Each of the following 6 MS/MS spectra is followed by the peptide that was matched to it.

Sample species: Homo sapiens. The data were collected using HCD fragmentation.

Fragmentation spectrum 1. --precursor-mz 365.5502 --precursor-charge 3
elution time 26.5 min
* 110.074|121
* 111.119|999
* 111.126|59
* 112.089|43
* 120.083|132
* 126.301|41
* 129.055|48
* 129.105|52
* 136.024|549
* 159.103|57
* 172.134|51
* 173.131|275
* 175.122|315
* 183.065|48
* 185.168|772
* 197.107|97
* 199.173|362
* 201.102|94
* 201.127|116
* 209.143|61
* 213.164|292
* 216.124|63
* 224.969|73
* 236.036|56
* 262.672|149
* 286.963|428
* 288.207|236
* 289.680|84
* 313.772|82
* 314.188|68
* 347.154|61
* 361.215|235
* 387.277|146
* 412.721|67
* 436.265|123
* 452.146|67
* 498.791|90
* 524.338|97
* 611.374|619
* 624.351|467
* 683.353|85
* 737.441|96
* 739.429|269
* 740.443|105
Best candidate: [Acetyl]-LSIQSHVIR (99%)
Mods: acetylation on the N-terminus; Molecular formula: C48H83N15O14; Intensity explained: 27%
Explained peaks:
- immonium H, 110.074
- immonium R-NH3, 112.089
- y1, 175.122
- y4^2, 262.672
- y2, 288.207
- y6-H2O^2, 361.215
- y3, 387.277
- y4, 524.338
- y5, 611.374
- y6, 739.429

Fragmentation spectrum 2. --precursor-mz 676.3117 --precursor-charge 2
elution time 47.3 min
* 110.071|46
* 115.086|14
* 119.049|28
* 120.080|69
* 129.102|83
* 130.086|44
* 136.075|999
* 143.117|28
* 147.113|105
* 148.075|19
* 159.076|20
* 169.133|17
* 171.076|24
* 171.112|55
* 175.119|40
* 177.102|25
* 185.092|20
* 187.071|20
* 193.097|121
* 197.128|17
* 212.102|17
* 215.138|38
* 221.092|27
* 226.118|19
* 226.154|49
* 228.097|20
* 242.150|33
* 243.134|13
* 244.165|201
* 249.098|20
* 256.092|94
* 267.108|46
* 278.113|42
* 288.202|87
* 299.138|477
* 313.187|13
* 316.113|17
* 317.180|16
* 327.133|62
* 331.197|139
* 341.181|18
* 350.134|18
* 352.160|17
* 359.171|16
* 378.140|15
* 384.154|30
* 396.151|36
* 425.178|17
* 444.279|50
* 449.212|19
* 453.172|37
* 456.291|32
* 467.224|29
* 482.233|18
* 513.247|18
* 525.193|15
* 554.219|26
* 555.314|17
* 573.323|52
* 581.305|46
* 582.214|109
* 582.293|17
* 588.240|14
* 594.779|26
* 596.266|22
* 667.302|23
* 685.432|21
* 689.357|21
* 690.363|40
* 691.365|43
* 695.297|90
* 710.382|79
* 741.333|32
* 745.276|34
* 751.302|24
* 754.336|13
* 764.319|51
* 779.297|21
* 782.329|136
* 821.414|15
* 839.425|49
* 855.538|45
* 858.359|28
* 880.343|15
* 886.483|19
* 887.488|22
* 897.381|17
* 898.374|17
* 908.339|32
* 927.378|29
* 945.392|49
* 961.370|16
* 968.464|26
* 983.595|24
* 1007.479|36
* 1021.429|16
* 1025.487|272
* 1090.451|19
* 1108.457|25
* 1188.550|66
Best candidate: YYGEEHELSPK (99%)
Mods: none; Molecular formula: C61H86N14O21; Intensity explained: 67%
Explained peaks:
- immonium H, 110.071
- y1-H2O, 129.102
- y1-NH3, 130.086
- immonium Y, 136.075
- y1, 147.113
- internal GE-CO, 159.076
- internal SP, 185.092
- internal GE, 187.071
- internal YG-CO, 193.097
- internal EL-CO, 215.138
- internal YG, 221.092
- y2-H2O, 226.154
- internal EL, 243.134
- y2, 244.165
- internal EH-H2O, 249.098
- internal EH, 267.108
- a2, 299.138
- y3-H2O, 313.187
- internal GEE, 316.113
- b2, 327.133
- y3, 331.197
- internal YGE, 350.134
- internal EEH-H2O, 378.140
- b3, 384.154
- internal EEH, 396.151
- y4, 444.279
- internal GEEH, 453.172
- internal HELS, 467.224
- y9^2, 513.247
- internal EEHE, 525.193
- y5-H2O, 555.314
- y5, 573.323
- y10^2, 594.779
- p-H2O^2, 667.302
- y6, 710.382
- a6, 751.302
- b6, 779.297
- y7-H2O, 821.414
- y7, 839.425
- a7, 880.343
- b7, 908.339
- y8, 968.464
- y9-H2O, 1007.479
- b8, 1021.429
- y9, 1025.487
- b9-H2O, 1090.451
- b9, 1108.457
- y10, 1188.550

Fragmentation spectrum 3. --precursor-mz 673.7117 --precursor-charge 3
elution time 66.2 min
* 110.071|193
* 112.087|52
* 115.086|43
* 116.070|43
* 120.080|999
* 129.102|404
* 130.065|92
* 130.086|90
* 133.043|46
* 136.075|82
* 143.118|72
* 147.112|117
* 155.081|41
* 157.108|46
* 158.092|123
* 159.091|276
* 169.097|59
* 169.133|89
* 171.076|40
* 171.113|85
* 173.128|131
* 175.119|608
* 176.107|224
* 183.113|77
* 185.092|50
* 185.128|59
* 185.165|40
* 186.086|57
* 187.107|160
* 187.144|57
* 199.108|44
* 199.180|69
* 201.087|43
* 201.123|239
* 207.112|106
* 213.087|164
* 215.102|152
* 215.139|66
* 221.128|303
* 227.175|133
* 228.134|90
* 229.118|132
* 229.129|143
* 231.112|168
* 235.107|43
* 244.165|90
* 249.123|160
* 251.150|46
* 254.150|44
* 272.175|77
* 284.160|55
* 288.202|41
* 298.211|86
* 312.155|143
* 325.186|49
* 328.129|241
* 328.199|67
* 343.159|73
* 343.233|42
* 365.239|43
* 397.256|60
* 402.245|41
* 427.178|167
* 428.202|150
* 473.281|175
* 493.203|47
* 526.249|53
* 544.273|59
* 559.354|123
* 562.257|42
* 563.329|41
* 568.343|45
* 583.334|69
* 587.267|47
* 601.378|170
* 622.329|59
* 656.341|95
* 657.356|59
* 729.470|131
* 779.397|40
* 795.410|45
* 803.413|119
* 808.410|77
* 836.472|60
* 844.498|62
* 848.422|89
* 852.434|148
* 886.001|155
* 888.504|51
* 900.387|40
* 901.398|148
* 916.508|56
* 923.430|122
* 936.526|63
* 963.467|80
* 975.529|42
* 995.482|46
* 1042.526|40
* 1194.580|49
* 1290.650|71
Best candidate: FTVDQIRAIMDKKANIR (99%)
Mods: none; Molecular formula: C88H151N27O25S; Intensity explained: 33%
Explained peaks:
- immonium R-NH3, 112.087
- immonium F, 120.080
- y1-H2O, 157.108
- y1-NH3, 158.092
- y1, 175.119
- a2, 221.128
- b2-H2O, 231.112
- b2, 249.123
- y2, 288.202
- internal VDQ, 343.159
- y6^2, 365.239
- y3, 402.245
- y4, 473.281
- y5, 601.378
- y6, 729.470
- y14^2, 836.472
- y7, 844.498
- y15^2, 886.001
- y16^2, 936.526
- y8, 975.529
- b11, 1290.650

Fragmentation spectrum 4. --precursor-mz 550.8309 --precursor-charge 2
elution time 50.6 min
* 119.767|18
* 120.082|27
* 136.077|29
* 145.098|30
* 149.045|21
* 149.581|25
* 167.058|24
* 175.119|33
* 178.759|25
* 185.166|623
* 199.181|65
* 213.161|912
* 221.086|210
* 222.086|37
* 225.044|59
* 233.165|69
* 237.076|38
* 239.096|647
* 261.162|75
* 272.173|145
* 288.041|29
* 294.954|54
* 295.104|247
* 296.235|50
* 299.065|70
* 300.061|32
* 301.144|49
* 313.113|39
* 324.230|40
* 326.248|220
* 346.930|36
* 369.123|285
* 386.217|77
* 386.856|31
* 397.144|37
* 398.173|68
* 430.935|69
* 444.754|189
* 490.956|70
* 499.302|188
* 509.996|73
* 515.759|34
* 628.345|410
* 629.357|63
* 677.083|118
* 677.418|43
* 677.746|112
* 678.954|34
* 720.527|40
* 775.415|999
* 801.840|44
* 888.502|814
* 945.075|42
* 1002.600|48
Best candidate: VLIFELNPR (99%)
Mods: none; Molecular formula: C52H85N13O13; Intensity explained: 61%
Explained peaks:
- immonium F, 120.082
- y1, 175.119
- a2, 185.166
- b2, 213.161
- internal IF-CO, 233.165
- internal IF, 261.162
- y2, 272.173
- b3, 326.248
- y3, 386.217
- y7^2, 444.754
- y4, 499.302
- y5, 628.345
- y6, 775.415
- y7, 888.502

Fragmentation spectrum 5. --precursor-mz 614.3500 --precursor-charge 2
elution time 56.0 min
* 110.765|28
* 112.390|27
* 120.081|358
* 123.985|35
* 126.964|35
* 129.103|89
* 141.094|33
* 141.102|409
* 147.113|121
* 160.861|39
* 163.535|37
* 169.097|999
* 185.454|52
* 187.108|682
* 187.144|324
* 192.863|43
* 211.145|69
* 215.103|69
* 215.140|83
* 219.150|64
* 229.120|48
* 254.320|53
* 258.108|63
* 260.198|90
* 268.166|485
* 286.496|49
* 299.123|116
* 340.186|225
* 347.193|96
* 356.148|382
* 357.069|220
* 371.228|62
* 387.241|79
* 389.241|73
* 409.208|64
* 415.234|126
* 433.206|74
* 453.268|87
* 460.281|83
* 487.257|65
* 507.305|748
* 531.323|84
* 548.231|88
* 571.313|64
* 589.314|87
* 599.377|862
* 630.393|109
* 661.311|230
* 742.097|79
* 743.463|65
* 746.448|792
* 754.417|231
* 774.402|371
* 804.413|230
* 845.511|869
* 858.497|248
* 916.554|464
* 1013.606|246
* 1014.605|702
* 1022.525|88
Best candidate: DVPAVFPIELK (90%)
Mods: none; Molecular formula: C59H94N12O16; Intensity explained: 62%
Explained peaks:
- immonium F, 120.081
- y1-H2O, 129.103
- internal PA-CO, 141.102
- y1, 147.113
- internal PA, 169.097
- a2, 187.108
- internal PI, 211.145
- b2, 215.103
- y2, 260.198
- internal VPA, 268.166
- internal PIE, 340.186
- y3-H2O, 371.228
- y3, 389.241
- internal PAVF, 415.234
- internal PIEL, 453.268
- internal FPIE, 487.257
- y9^2, 507.305
- y5, 599.377
- y6, 746.448
- y7, 845.511
- y8, 916.554
- y9, 1013.606

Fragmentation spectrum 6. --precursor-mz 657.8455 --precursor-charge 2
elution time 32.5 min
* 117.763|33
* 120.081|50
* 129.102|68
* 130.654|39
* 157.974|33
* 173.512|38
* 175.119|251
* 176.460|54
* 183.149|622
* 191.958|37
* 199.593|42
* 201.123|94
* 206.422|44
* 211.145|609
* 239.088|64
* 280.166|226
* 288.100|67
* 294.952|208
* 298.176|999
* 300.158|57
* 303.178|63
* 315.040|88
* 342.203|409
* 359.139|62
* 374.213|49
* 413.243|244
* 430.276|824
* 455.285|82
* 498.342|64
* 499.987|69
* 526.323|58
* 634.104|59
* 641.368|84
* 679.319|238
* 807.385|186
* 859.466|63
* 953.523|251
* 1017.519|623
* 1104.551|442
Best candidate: PLSPLQSM[Oxidation]AAQR (99%)
Mods: oxidation on M8; Molecular formula: C55H95N17O18S; Intensity explained: 61%
Explained peaks:
- y1, 175.119
- a2, 183.149
- internal LS, 201.123
- b2, 211.145
- b3-H2O, 280.166
- b3, 298.176
- y2, 303.178
- y3, 374.213
- y6, 679.319
- y7, 807.385
- y9-CH4SO, 953.523
- y9, 1017.519
- y10, 1104.551